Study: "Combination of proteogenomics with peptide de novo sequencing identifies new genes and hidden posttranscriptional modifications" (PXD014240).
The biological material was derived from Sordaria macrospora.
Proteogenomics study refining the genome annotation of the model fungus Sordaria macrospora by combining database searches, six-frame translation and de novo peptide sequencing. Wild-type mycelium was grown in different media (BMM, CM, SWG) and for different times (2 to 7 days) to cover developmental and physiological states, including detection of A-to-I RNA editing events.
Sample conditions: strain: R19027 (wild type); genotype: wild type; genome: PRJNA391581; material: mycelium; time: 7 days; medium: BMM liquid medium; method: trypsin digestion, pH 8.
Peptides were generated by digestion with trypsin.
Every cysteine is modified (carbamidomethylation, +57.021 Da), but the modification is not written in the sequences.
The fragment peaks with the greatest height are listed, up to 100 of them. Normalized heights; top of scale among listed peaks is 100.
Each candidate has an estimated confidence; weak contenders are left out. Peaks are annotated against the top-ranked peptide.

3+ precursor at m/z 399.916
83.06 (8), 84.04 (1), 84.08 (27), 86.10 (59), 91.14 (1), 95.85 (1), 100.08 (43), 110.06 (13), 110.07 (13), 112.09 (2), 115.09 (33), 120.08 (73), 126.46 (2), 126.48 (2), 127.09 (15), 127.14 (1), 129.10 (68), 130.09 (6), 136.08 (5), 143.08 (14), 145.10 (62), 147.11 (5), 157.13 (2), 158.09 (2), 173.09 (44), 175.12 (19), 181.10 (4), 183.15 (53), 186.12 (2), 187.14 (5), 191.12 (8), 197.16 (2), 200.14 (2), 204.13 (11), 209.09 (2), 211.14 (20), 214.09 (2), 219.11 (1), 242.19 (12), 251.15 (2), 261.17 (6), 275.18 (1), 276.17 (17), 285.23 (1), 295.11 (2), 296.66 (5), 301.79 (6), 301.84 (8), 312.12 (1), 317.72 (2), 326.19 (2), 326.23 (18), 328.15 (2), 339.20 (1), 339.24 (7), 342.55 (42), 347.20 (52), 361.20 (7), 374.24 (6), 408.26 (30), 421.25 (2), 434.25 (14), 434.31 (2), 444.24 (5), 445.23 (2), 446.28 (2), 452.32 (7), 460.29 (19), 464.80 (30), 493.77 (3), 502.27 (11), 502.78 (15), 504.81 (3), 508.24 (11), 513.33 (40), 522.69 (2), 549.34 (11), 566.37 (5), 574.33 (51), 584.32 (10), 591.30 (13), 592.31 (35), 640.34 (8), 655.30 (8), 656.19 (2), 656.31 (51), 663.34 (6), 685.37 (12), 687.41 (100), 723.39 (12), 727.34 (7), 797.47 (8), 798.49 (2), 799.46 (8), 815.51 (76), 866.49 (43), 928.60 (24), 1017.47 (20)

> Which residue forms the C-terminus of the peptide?
Arginine, written R.

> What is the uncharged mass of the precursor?
1196.726 Da; that is (m/z − 1.00728) times 3.

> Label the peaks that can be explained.
y1 +R: 175.12
y2 +T: 276.17
y3 +A: 347.20
y4 +I: 460.29
y5 +N: 574.33
y6 +L: 687.41
y7 +K: 815.51
y7++: 408.26
y8 +L: 928.60
y8++: 464.80
y9++ +P: 513.33
y9+++: 342.55
b2 +AT: 173.09
y1-NH3: 158.09
y7-NH3: 798.49
y9-NH3++: 504.81
a2: 145.10
internal PL-CO: 183.15
internal PL: 211.14
internal LK: 242.19
internal PLK: 339.24
internal PLKL: 452.32
internal PLKLN: 566.37
Imm-K-NH3: 84.08
Imm-L/I: 86.10
Imm-R-NH3: 112.09

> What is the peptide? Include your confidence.
- ATPLKLNIATR	0.99